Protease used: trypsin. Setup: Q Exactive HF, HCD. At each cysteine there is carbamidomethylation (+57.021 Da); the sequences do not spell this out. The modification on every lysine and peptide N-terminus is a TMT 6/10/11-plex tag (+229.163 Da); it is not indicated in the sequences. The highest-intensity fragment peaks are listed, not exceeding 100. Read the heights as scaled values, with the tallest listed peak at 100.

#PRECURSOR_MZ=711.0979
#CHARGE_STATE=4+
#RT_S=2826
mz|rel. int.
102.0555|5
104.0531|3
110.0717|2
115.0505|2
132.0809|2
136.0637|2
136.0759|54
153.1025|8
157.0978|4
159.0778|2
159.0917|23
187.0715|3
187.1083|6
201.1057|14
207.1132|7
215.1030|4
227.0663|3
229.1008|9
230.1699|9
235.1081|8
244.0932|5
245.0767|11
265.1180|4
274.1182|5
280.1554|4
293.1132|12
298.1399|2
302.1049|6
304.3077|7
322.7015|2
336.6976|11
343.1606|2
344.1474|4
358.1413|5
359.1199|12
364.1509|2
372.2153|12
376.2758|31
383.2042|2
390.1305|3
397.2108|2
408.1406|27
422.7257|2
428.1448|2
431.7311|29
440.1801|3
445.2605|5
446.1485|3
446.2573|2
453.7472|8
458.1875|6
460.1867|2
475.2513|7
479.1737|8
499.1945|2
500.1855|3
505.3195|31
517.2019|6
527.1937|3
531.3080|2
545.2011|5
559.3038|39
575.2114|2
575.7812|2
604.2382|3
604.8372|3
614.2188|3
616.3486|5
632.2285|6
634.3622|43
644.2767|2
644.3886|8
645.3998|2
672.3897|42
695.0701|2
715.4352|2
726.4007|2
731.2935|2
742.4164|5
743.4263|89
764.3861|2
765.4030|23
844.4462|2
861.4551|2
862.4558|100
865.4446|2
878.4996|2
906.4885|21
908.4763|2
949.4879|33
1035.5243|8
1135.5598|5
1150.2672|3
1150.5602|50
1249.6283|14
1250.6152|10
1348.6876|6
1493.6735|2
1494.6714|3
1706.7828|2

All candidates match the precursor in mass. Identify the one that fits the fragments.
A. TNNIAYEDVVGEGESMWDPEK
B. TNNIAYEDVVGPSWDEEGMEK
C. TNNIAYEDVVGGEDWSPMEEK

C, TNNIAYEDVVGGEDWSPMEEK. Matched b and y ions stand at 13 for A, 12 for B and 20 for C.

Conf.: confident, 99%
Matched peaks:
y1 +K	376.2758
y2 +E	505.3195
y3 +E	634.3622
y4 +M	765.4030
y4 2+	383.2042
y5 +P	862.4558
y5 2+	431.7311
y6 +S	949.4879
y6 2+	475.2513
y7 +W	1135.5598
y11	1493.6735
b2 +TN	445.2605
b3 +N	559.3038
b4 +I	672.3897
b5 +A	743.4263
b6 +Y	906.4885
b7 +E	1035.5243
b8 +D	1150.5602
b9 +V	1249.6283
b10 +V	1348.6876
y3-H2O	616.3486
y5-H2O	844.4462
y5-H2O 2+	422.7257
b5-NH3	726.4007
a3	531.3080
a5	715.4352
a6	878.4996
int(GG)	115.0505
int(VG)	157.0978
int(GE-CO)	159.0778
int(GE)	187.0715
int(DV-CO)	187.1083
int(PM-CO)	201.1057
int(AY-CO)	207.1132
int(DV)	215.1030
int(ED-H2O)	227.0663
int(PM)	229.1008
int(AY)	235.1081
int(GGE)	244.0932
int(ED)	245.0767
int(YE-CO)	265.1180
int(WS)	274.1182
int(YE)	293.1132
int(VGGE)	343.1606
int(EDV)	344.1474
int(PME)	358.1413
int(GGED)	359.1199
int(AYE)	364.1509
int(MEE)	390.1305
int(YED)	408.1406
imm. E	102.0555
imm. M	104.0531
imm. Y	136.0759
imm. W	159.0917
whole tag	230.1699
y11 iso1	1494.6714